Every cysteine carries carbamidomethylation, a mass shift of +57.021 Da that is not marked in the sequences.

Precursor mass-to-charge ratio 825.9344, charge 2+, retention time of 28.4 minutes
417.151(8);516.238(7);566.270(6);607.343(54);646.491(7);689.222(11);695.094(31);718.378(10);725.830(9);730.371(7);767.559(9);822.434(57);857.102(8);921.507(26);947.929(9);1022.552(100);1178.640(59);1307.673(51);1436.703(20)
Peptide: ITEEGVTVSQPYSLK
Reliability: 0.99
Runners-up: none close
PTMs: none
Neutral mass: 1649.854 Da
Identified fragments: {"1022.55": "y9", "1178.64": "y11", "822.43": "y7", "607.34": "y5", "1307.67": "y12", "921.51": "y8", "1436.70": "y13", "718.38": "y6-17", "730.37": "b7"}

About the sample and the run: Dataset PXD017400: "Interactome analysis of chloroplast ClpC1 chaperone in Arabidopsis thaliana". The sample material stems from Arabidopsis thaliana. The sample: material: rosette leaf, StrepTactin affinity eluate. The proteins had been digested by trypsin. Acquisition instrument: Q Exactive.